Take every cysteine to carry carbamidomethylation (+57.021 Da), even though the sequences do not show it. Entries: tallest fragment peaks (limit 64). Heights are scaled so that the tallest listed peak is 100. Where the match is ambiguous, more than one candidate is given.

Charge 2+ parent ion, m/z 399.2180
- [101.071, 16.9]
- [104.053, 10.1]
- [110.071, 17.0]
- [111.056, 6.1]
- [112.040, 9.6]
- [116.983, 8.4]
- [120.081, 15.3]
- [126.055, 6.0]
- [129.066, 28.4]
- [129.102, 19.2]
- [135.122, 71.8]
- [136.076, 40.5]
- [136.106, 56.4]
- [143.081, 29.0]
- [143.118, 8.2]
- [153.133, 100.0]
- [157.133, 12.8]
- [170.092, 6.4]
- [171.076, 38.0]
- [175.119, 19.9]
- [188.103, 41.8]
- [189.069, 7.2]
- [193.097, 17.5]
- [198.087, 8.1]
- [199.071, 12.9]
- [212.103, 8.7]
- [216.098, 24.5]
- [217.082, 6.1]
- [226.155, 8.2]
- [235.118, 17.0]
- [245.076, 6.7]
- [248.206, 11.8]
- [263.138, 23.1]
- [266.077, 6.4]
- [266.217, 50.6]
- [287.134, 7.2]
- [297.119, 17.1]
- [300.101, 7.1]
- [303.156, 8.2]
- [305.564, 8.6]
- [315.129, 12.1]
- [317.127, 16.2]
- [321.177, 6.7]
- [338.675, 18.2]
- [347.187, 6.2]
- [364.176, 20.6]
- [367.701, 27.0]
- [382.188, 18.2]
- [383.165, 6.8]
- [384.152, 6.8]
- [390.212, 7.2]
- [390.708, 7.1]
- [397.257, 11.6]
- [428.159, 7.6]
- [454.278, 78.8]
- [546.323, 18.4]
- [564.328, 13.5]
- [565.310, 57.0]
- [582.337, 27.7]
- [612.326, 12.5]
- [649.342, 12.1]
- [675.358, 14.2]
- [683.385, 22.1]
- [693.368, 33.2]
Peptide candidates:
  NTQGMLK(+6.02) - 0.99
PTMs: a heavy SILAC label on K7; Chemical formula: C26[13C]6H58N10O11S; Theoretical neutral mass: 796.4209 Da; Backbone bonds with an ion: 6 of 6; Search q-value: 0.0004; Protein's organism: Mus musculus; Order taken from the database: none
Peak identities:
101.07  immonium Q
104.05  immonium M
135.12  y1-H2O
136.11  y1-NH3
153.13  y1
188.10  a2
189.07  GM internal
198.09  b2-H2O
199.07  b2-NH3
216.10  b2
248.21  y2-H2O
266.22  y2
287.13  TQG internal
317.13  QGM internal
383.17  b4-H2O
384.15  b4-NH3
390.21  parent-H2O^2
390.71  parent-NH3^2
397.26  y3
454.28  y4
565.31  y5-NH3
582.34  y5
683.39  y6

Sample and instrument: The sample analysed here came from Mus musculus. Sample conditions: treatment: pulsed SILAC heavy lysine diet. The digest was prepared with trypsin. Fragmentation: HCD.